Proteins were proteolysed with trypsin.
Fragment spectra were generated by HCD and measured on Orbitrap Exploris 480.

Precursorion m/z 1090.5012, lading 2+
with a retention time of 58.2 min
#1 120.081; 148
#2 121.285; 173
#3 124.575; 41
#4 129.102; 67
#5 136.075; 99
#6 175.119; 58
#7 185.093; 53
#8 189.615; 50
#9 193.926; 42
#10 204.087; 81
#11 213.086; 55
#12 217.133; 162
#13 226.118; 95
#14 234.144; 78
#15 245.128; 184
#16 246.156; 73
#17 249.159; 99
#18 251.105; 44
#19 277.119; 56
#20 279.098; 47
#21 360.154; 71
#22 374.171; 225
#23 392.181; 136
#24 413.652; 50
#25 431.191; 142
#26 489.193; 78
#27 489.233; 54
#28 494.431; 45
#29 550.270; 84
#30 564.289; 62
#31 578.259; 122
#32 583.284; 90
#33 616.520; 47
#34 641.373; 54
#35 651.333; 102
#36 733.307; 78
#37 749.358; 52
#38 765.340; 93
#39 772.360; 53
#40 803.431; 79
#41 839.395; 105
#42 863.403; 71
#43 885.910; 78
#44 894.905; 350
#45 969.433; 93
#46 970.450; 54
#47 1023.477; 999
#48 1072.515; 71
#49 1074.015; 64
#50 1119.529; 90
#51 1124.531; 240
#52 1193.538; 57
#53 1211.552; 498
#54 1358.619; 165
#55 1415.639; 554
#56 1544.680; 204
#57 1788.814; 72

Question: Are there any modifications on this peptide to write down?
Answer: Modifications to report: none.

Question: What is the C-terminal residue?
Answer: Lysine, symbol K.

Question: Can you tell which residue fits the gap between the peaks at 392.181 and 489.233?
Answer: The residue mass of proline (P) is 97.053, which matches the gap of 97.052.

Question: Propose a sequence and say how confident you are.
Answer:
1) LYDPFEGFSTPSGMTNTTSK (confidence 0.99)

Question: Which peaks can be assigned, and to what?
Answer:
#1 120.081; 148 [immonium F]
#2 121.285; 173 [unassigned]
#3 124.575; 41 [unassigned]
#4 129.102; 67 [y1-H2O]
#5 136.075; 99 [immonium Y]
#6 175.119; 58 [unassigned]
#7 185.093; 53 [internal-PS]
#8 189.615; 50 [unassigned]
#9 193.926; 42 [unassigned]
#10 204.087; 81 [unassigned]
#11 213.086; 55 [internal-DP]
#12 217.133; 162 [internal-PF-CO]
#13 226.118; 95 [unassigned]
#14 234.144; 78 [y2]
#15 245.128; 184 [internal-PF]
#16 246.156; 73 [unassigned]
#17 249.159; 99 [a2]
#18 251.105; 44 [unassigned]
#19 277.119; 56 [internal-FE]
#20 279.098; 47 [internal-YD]
#21 360.154; 71 [internal-DPF]
#22 374.171; 225 [b3-H2O]
#23 392.181; 136 [b3]
#24 413.652; 50 [unassigned]
#25 431.191; 142 [internal-PFEG]
#26 489.193; 78 [internal-DPFE]
#27 489.233; 54 [b4]
#28 494.431; 45 [unassigned]
#29 550.270; 84 [unassigned]
#30 564.289; 62 [unassigned]
#31 578.259; 122 [internal-PFEGF]
#32 583.284; 90 [unassigned]
#33 616.520; 47 [unassigned]
#34 641.373; 54 [unassigned]
#35 651.333; 102 [y6]
#36 733.307; 78 [unassigned]
#37 749.358; 52 [unassigned]
#38 765.340; 93 [b6]
#39 772.360; 53 [unassigned]
#40 803.431; 79 [unassigned]
#41 839.395; 105 [y8]
#42 863.403; 71 [unassigned]
#43 885.910; 78 [y17-H2O²⁺]
#44 894.905; 350 [y17²⁺]
#45 969.433; 93 [b8]
#46 970.450; 54 [unassigned]
#47 1023.477; 999 [y10]
#48 1072.515; 71 [unassigned]
#49 1074.015; 64 [unassigned]
#50 1119.529; 90 [unassigned]
#51 1124.531; 240 [y11]
#52 1193.538; 57 [y12-H2O]
#53 1211.552; 498 [y12]
#54 1358.619; 165 [y13]
#55 1415.639; 554 [y14]
#56 1544.680; 204 [y15]
#57 1788.814; 72 [y17]